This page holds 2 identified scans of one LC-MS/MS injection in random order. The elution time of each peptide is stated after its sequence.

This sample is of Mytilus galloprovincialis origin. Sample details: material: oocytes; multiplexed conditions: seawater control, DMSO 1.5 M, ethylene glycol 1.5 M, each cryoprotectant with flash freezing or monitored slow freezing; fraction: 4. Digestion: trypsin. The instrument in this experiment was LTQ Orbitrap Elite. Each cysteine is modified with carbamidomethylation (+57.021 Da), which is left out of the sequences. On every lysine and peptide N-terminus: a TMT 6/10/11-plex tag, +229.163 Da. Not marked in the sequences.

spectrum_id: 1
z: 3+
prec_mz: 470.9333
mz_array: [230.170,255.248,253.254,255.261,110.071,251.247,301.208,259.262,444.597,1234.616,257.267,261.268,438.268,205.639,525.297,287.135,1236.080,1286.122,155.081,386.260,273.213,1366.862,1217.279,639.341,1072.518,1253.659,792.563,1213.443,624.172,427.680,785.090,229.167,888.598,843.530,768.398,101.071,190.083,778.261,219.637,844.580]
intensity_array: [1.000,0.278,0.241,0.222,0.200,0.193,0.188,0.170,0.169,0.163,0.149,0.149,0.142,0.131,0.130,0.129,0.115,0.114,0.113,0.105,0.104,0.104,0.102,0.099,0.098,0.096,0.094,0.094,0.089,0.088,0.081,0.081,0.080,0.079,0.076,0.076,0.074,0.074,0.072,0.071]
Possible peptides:
1) AHSNQKPGN [0.99]
Interpreted peaks:
- imm. Q, 101.071
- imm. H, 110.071
- y2, 190.083
- b2++, 219.637
- intact tag, 230.170
- a1, 273.213
- y3, 287.135
- b1, 301.208
- b2, 438.268
- b3, 525.297
- b4, 639.341
Eluted at 34.6 min

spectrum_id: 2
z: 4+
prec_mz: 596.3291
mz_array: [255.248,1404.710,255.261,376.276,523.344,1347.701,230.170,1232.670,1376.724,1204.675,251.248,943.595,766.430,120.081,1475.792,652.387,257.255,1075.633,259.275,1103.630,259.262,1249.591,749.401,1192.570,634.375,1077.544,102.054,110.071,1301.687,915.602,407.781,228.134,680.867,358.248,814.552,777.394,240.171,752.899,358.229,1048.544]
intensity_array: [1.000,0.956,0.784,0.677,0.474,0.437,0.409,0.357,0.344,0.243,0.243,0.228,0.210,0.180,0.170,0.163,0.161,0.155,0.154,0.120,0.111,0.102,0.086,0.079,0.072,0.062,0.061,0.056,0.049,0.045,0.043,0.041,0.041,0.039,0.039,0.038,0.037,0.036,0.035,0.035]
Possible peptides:
1) QKVECEN[+0.9840]GVLNEFK [0.95]
Interpreted peaks:
- imm. E, 102.054
- imm. F, 120.081
- internal-LN, 228.134
- intact tag, 230.170
- b1, 358.229
- b2++, 358.248
- y1, 376.276
- b3++, 407.781
- y2, 523.344
- y3-H2O, 634.375
- y3, 652.387
- y4-NH3, 749.401
- y4, 766.430
- b3, 814.552
- a4, 915.602
- b4, 943.595
- a5, 1075.633
- b5, 1103.630
- a6, 1204.675
- b6, 1232.670
- b7, 1347.701
- a8, 1376.724
- b8, 1404.710
Eluted at 111.1 min